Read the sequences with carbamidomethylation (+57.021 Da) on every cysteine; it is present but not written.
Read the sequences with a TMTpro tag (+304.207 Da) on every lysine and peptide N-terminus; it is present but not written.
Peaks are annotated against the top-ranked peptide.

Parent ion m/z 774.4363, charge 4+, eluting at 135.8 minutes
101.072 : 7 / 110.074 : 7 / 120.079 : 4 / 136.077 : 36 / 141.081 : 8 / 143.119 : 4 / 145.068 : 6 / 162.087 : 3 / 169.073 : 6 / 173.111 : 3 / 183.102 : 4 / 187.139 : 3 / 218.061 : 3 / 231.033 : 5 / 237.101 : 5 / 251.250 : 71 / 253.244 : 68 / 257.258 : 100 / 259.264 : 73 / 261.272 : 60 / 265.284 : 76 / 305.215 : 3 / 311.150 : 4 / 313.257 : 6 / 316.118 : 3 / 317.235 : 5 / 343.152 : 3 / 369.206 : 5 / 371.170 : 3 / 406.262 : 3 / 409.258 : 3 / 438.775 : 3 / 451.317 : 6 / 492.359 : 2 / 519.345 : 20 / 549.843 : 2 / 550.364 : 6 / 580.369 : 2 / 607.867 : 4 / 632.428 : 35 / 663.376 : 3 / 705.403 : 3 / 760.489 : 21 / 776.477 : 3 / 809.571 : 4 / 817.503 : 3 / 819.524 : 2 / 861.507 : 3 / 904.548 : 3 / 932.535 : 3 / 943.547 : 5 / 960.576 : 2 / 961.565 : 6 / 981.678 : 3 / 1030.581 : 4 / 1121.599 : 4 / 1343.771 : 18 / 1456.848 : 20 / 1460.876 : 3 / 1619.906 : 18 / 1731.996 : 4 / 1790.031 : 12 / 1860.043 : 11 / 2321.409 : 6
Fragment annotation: 451.317 y1, 580.369 y2, 607.867 y5^2, 1343.771 y6, 1456.848 y7, 1619.906 y8, 1790.031 y10, 406.262 b1, 519.345 b2, 632.428 b3, 760.489 b4, 817.503 b5, 904.548 b6, 961.565 b7, 1121.599 b8, 663.376 y6-18^2, 943.547 b7-18, 101.072 Imm-Q, 136.077 Imm-Y, 305.215 whole tag
Proposed sequence: TLLQGSGCLAGIYLEDSKEK 0.99
Modifications: only the fixed ones
Theoretical neutral mass: 3093.7202 Da
Mass error: -1.3 ppm
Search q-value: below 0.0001
Neutral mass: 3093.716 Da
Stretches of unproven order: L9-A10, G11-I12, D16-K18

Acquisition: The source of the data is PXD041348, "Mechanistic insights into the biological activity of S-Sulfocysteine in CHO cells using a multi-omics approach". Species sampled: Cricetulus griseus. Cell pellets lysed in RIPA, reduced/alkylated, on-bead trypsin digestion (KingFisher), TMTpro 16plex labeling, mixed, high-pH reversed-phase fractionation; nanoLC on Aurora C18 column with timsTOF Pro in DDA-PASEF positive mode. Experimental condition: run type: fraction series; strain: CHO-K1 GS; material: cells; extract: tryptic peptides, high pH reversed-phase fraction; fraction: fraction 3. Digestion was done with trypsin. For these measurements the instrument was timsTOF Pro.